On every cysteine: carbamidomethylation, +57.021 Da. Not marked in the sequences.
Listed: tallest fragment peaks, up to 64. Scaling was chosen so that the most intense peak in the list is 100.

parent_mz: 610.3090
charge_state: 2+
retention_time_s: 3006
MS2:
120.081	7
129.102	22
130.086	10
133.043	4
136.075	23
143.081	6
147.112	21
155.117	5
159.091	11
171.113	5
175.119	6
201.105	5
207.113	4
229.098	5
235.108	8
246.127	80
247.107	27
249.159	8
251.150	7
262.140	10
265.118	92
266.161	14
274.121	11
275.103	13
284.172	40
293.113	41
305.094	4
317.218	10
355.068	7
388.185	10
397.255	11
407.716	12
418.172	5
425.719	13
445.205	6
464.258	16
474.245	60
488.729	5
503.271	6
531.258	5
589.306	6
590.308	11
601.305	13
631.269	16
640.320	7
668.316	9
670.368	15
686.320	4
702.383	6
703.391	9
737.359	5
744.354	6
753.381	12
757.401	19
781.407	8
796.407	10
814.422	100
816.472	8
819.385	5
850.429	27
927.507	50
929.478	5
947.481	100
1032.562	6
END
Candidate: EYLGSCLLHK (near certain)
Monoisotopic mass: 1218.6067 Da; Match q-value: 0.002; Protein match: Long-chain-fatty-acid--CoA ligase 5 (ACSL5, Q9ULC5); Organism: Homo sapiens; Observed mass: 1218.603 Da; Order not fixed by the main ion series: E1-Y2, C6-L7
Fragment annotation: y7 = 814.42 | a2 = 265.12 | int CL-28 = 246.13 | y8 = 927.51 | b2 = 293.11 | y2 = 284.17 | immonium Y = 136.08 | y1-18 = 129.10 | y1 = 147.11 | y6 = 757.40 | y8(2+) = 464.26 | y5 = 670.37 | y2-18 = 266.16 | p-18(2+) = 601.31 | b2-18 = 275.10 | y7(2+) = 407.72 | int CL = 274.12 | y3 = 397.26 | y7-18 = 796.41 | b3-18 = 388.19 | y1-17 = 130.09 | int LH = 251.15 | b4-18 = 445.21 | int LGSC = 418.17 | int LG = 171.11 | int GSC = 305.09 | immonium C(cam) = 133.04

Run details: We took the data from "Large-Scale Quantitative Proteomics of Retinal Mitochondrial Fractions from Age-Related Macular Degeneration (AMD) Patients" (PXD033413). This one is from Homo sapiens. Conditions of this sample: material: retinal pigment epithelium, organelle-enriched fraction; clinical group: early AMD (Minnesota Grading System stage 2). Proteins were digested with trypsin. For these measurements the instrument was Orbitrap Fusion Lumos.